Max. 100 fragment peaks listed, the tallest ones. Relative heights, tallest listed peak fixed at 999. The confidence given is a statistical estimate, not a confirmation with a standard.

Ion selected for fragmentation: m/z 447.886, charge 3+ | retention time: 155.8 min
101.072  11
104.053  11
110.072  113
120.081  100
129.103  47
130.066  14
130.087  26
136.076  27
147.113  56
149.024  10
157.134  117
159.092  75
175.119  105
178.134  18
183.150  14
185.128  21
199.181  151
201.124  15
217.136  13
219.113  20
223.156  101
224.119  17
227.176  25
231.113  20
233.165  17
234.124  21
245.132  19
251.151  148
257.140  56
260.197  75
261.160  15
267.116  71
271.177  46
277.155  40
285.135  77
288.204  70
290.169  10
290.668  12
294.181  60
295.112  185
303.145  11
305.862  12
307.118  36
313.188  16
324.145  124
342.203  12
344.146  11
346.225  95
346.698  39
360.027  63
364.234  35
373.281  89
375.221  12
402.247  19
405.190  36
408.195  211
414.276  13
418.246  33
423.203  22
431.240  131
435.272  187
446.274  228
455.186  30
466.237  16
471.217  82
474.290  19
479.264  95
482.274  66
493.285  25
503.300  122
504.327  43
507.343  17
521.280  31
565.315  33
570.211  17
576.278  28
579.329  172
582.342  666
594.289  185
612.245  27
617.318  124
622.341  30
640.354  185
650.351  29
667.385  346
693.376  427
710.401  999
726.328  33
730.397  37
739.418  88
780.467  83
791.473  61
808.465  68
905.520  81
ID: HLLDDMWHFK (0.99)
Elemental formula: C63H88N16O15S; Calculated monoisotopic mass: 1340.6336 Da; Intensity explained: 19%; Bond coverage: 8 of 9; Source protein: Corepressor complex CRC230 (BN1205_106750, A0A0F7V117); Location: 830-839; Organism: Toxoplasma gondii; Residues whose order the peaks leave open: H1-L2
Identified fragments: y1 at 147.113; y2 at 294.181; y3 at 431.240; y4 at 617.318; b2 at 251.151; b3 at 364.234; b4 at 479.264; b5 at 594.289; y1-H2O at 129.103; y1-NH3 at 130.087; y2-NH3 at 277.155; b3-H2O at 346.225; b5-H2O at 576.278; a2 at 223.156; immonium M at 104.053; immonium H at 110.072; immonium F at 120.081; immonium W at 159.092

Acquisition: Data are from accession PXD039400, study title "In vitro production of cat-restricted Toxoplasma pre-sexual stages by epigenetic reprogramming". Organisms in this study: Homo sapiens and Toxoplasma gondii RH. Sample conditions: strain: RH AP2XII-1 mAID / AP2XI-2 mAID; material: infected human foreskin fibroblast cells; genotype: AP2XII-1 and AP2XI-2 conditional double knockdown (auxin-inducible degron); treatment: indole-3-acetic acid (AP2 depletion); time: 48 h; medium: DMEM with 10% fetal bovine serum. Proteins were digested with trypsin. The experiment used Q Exactive HF as its mass spectrometer.